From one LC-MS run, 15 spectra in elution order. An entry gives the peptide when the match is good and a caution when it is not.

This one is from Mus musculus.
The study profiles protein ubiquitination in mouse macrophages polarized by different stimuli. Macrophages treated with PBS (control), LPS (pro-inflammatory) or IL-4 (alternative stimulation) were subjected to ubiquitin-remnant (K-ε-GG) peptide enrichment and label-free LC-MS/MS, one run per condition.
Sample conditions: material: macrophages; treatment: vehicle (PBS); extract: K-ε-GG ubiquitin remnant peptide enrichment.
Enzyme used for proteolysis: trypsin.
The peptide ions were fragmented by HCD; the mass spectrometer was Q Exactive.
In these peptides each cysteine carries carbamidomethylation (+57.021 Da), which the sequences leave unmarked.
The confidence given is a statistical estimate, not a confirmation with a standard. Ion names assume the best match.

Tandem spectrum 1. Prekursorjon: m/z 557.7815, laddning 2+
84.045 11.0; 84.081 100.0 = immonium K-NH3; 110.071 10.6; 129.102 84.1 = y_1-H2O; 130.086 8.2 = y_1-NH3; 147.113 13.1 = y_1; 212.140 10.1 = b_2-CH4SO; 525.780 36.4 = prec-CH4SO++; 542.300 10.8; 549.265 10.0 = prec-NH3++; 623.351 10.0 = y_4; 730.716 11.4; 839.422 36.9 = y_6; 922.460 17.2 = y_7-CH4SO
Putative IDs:
  KM[Oxidation]TDYAK[GG]K | very likely, 90%
Molecular formula: C47H79N13O16S
Calculated mass: 1113.5488 Da
Precursor error: -0.4 ppm
Neutral mass: 1113.548 Da

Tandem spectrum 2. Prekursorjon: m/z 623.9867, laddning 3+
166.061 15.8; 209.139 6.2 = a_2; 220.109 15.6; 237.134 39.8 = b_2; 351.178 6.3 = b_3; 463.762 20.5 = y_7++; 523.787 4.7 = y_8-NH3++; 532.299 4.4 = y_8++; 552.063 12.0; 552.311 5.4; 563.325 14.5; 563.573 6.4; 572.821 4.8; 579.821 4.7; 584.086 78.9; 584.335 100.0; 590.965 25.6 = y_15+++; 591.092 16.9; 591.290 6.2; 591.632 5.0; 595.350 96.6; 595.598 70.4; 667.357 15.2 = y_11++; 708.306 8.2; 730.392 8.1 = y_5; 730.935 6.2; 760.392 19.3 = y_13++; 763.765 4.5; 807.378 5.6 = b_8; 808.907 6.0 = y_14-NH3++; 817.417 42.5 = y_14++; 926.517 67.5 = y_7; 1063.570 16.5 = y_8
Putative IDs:
  VHNADAAQHPVK[GG]QANR | very likely, 90%
Molecular formula: C77H124N30O25
Calculated mass: 1868.9354 Da
Precursor error: +1.5 ppm
Neutral mass: 1868.938 Da

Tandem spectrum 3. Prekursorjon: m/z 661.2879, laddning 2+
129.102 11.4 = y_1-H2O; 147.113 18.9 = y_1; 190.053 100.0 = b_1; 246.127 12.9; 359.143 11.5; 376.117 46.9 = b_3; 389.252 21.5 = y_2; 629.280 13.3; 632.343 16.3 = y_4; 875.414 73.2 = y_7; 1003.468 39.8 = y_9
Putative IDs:
  [Acetyl]-M[Oxidation]EGAGGENEK[GG]K | near certain, 98%
Molecular formula: C51H84N16O23S
Calculated mass: 1320.5616 Da
Precursor error: -0.3 ppm
Neutral mass: 1320.561 Da

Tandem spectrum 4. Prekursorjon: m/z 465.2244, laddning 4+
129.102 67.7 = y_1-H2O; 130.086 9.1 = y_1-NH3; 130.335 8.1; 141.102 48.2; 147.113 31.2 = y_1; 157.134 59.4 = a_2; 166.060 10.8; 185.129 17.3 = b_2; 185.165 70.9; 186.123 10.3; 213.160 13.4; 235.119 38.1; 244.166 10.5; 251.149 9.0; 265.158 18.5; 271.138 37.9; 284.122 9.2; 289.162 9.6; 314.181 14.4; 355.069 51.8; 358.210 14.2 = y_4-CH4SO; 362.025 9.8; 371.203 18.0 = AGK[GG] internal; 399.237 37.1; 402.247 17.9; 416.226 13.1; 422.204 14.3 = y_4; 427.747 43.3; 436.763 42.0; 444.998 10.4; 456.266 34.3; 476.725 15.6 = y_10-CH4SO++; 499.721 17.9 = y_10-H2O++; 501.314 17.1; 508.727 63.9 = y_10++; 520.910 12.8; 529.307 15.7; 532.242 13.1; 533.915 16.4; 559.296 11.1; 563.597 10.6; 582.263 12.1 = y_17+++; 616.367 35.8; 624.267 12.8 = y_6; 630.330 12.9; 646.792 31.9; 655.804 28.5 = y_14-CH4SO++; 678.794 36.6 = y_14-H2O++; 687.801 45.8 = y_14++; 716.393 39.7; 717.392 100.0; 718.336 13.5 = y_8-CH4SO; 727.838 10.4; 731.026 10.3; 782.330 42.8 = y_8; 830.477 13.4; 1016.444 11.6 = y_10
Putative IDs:
  LAGK[GG]GTAEPHSASDAGM[Oxidation]K | very likely, 90%
Molecular formula: C75H124N24O29S
Calculated mass: 1856.8687 Da
Precursor error: -0.1 ppm
Neutral mass: 1856.868 Da

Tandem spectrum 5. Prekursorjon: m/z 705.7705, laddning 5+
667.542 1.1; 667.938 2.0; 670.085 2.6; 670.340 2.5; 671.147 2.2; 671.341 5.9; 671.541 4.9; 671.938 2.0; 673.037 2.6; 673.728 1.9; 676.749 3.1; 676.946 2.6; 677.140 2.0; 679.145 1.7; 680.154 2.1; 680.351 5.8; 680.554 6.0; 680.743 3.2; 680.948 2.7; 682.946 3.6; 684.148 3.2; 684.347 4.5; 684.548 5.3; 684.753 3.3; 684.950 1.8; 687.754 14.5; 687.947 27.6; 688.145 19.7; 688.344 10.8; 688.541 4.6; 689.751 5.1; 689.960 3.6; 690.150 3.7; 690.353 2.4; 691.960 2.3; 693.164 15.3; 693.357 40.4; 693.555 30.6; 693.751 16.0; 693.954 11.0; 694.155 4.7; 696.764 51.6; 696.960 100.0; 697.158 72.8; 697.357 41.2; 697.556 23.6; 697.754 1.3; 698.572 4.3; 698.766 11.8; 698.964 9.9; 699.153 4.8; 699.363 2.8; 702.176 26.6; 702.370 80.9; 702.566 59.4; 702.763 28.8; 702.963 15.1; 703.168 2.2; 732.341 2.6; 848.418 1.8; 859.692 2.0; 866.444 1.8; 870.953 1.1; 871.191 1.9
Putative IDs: no confident match
Neutral mass: 3523.816 Da

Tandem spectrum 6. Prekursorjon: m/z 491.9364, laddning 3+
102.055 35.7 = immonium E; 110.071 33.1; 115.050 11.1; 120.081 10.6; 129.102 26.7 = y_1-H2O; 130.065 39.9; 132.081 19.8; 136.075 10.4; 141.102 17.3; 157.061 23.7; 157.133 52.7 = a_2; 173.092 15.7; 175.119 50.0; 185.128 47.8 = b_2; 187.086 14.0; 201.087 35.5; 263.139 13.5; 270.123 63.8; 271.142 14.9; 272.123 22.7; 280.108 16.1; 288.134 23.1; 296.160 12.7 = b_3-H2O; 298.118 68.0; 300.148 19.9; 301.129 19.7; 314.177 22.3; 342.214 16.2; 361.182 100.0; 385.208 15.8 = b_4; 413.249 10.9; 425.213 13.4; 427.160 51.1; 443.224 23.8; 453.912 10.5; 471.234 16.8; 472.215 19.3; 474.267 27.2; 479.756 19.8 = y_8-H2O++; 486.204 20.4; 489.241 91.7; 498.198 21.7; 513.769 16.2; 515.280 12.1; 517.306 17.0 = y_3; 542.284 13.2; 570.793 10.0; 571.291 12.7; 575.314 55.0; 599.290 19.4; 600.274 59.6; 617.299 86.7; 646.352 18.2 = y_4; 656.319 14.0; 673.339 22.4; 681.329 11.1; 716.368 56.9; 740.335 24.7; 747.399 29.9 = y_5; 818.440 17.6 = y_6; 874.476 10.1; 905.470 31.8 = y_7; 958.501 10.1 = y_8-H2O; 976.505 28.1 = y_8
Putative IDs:
  LAEALASATEK[GG]QK | very likely, 95%
Molecular formula: C62H108N18O23
Calculated mass: 1472.7835 Da
Precursor error: +2.6 ppm
Neutral mass: 1472.787 Da

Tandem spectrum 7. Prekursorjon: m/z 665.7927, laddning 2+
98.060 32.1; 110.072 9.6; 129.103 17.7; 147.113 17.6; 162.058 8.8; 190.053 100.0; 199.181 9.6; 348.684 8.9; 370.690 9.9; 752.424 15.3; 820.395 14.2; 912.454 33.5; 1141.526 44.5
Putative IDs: none found
Neutral mass: 1329.571 Da

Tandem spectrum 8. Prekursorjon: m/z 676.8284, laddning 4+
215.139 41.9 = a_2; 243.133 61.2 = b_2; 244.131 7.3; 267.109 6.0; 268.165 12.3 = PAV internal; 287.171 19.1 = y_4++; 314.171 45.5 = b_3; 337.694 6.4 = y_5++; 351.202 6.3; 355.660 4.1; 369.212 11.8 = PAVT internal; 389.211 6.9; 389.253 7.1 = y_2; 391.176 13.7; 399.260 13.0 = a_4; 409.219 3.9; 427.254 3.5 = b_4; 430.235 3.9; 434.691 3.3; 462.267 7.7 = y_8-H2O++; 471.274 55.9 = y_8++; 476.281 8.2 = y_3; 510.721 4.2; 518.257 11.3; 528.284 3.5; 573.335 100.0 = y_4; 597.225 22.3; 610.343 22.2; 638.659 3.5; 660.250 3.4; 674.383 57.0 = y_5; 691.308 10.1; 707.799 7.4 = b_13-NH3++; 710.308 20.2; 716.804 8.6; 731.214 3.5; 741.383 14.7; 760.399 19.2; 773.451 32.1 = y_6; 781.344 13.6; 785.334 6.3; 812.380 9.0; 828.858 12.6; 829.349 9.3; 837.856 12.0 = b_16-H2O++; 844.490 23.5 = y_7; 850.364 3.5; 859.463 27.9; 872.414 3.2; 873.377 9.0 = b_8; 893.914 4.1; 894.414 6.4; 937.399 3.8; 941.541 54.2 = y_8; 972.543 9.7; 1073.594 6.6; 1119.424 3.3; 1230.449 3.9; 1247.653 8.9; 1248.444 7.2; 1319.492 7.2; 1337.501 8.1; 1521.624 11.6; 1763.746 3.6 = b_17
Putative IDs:
  LEAIEDDSGRETDSSSAPAVTPSK[GG]K | likely, 80%
  LEAIEDDSGRETDSSSAPAVTPSKK[GG] | long shot, 5%
These differ only in where the modification sits.
Neutral mass: 2703.284 Da

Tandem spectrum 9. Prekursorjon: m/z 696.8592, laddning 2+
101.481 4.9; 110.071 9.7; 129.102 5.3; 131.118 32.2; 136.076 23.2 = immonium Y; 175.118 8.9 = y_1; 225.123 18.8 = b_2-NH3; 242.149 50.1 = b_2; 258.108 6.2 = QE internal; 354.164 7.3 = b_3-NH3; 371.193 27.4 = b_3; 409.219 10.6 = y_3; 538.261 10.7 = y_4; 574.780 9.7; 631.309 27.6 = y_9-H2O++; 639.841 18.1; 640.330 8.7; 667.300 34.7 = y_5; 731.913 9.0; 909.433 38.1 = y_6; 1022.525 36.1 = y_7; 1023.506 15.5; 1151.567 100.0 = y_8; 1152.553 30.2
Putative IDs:
  IQELK[GG]EEYAR | near certain, 99%
Molecular formula: C60H97N17O21
Calculated mass: 1391.7045 Da
Precursor error: -0.5 ppm
Neutral mass: 1391.704 Da

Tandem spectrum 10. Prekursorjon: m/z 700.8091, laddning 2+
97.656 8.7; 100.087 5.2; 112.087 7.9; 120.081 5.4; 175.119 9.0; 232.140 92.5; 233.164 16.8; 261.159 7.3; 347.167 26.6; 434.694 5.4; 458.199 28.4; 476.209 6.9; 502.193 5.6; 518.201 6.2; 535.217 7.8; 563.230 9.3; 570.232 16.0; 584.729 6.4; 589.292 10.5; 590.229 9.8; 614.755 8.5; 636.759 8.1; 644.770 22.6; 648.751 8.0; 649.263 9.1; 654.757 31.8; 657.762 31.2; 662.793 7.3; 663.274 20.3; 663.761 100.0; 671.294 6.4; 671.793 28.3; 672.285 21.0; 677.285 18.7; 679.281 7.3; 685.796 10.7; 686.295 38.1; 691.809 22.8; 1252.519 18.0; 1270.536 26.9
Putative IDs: no peptide assigned
Neutral mass: 1399.604 Da

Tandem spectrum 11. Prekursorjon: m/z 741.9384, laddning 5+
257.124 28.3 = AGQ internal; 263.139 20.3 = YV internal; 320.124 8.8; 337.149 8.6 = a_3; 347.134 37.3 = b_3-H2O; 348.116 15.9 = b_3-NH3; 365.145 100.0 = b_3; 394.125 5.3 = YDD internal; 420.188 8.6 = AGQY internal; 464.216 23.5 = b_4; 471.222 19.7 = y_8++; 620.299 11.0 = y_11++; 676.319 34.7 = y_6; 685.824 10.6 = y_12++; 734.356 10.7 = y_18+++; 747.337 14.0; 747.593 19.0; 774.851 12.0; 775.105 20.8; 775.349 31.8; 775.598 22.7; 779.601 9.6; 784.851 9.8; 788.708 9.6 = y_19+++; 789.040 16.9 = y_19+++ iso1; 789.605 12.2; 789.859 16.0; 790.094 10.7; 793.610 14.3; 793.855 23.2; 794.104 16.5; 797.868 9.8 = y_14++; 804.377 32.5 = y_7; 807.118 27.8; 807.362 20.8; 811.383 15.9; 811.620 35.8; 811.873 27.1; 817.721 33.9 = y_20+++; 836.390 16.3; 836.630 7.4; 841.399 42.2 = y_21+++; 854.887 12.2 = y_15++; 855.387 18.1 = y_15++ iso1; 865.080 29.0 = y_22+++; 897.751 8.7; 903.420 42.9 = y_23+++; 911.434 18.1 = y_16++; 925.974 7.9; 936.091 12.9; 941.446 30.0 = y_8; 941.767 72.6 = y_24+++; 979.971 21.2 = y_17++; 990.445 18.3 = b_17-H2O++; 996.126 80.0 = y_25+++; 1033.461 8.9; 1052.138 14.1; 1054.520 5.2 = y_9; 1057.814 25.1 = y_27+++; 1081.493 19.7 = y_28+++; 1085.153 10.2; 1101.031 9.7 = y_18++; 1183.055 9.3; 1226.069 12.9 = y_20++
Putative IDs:
  NSYVAGQYDDAASYK[GG]HLNSHMNALHQGMQANR | near certain, 99%
Molecular formula: C155H233N51O52S2
Calculated mass: 3704.6597 Da
Precursor error: -1.1 ppm
Neutral mass: 3704.656 Da

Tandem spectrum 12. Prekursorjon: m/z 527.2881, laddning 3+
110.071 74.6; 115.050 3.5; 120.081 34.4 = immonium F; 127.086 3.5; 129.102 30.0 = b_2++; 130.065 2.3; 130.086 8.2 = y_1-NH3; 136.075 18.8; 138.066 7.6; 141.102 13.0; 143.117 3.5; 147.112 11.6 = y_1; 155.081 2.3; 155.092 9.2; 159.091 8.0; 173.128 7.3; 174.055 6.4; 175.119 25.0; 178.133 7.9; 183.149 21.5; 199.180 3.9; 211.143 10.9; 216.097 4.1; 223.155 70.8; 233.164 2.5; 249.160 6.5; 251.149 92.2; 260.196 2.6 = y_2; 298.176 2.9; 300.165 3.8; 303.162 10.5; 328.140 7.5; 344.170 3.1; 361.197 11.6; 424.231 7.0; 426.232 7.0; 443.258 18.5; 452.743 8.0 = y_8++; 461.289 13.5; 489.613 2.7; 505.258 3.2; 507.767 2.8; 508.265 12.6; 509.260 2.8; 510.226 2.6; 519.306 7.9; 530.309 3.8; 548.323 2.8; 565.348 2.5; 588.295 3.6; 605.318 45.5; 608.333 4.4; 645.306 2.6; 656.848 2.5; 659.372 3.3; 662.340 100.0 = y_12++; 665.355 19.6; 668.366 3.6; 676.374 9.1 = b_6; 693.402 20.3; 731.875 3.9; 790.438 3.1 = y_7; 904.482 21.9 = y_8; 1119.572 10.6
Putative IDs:
  KKFNTGNSEARSLK | long shot, 30%
Neutral mass: 1578.842 Da

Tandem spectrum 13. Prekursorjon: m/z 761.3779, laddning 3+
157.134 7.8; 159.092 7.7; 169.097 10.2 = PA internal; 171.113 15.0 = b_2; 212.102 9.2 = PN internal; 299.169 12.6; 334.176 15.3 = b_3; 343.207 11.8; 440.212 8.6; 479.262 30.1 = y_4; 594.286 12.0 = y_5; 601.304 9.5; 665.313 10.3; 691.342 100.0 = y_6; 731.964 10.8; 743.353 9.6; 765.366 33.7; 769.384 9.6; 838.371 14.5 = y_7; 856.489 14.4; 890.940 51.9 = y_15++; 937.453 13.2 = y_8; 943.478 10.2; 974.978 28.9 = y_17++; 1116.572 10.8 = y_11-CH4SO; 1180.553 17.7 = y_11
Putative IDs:
  IGYPAPNFK[GG]ATAVM[Oxidation]PDGQFK | very likely, 90%
Molecular formula: C104H156N26O30S
Calculated mass: 2281.1201 Da
Precursor error: -3.6 ppm
Neutral mass: 2281.112 Da

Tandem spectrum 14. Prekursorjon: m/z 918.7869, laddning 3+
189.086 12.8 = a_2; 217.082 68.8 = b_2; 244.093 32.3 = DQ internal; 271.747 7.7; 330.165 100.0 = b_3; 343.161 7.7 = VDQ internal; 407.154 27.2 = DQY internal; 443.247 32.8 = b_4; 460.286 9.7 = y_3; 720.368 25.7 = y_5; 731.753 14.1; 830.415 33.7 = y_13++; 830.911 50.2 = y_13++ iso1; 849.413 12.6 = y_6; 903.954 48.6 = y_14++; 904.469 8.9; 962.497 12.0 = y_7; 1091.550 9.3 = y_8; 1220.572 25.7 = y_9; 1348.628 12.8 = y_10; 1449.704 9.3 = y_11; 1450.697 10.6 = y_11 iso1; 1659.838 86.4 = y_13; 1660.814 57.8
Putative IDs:
  SELLVDQYFPLTQEELEMEAK[GG]K | near certain, 98%
Molecular formula: C122H192N28O42S
Calculated mass: 2753.3470 Da
Precursor error: -2.9 ppm
Neutral mass: 2753.339 Da

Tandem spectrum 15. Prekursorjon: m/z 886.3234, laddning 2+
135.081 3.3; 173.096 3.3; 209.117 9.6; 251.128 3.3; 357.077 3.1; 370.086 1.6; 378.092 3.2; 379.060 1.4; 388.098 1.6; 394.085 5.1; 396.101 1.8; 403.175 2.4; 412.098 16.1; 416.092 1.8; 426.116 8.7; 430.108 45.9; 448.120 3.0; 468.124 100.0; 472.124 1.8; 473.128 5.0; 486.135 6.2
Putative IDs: not identified
Neutral mass: 1770.632 Da